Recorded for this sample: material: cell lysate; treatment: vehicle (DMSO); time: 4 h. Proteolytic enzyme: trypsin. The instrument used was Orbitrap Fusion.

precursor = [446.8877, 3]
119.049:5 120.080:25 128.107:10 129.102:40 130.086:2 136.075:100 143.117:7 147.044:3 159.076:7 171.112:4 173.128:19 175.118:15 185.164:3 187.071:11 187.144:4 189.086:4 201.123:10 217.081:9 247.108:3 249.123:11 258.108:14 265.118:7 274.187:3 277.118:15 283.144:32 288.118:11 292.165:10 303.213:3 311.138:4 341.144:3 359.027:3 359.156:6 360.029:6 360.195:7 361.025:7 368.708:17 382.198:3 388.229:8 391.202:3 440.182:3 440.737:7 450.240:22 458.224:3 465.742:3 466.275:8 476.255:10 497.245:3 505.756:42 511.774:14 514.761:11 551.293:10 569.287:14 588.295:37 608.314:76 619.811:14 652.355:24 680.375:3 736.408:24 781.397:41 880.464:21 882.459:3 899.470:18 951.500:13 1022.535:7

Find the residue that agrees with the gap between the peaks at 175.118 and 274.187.
Measured gap 99.069 versus residue mass 99.068: a match to valine (V).

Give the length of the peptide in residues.
It has 10 residues.

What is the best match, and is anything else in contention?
{"YFEYKGYNVR": "99%"}

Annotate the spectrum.
120.080	Imm-F
136.075	Imm-Y
175.118	y1
249.123	internal FE-CO
274.187	y2
277.118	internal FE
283.144	a2
292.165	internal YK
311.138	b2
360.195	y6-NH3^2+
368.708	y6^2+
388.229	y3
440.182	b3
450.240	y7^2+
505.756	y8-H2O^2+
514.761	y8^2+
551.293	y4
588.295	y9^2+
608.314	y5
736.408	y6
899.470	y7
Probable second peptide in the scan: VTDAAVEWYKR, 3+, precursor 446.57. Ions: b2 201.123, y2 303.213, b5 458.224, y3 466.275, y4 652.355, y5 781.397, y6 880.464, y7 951.500, y8 1022.535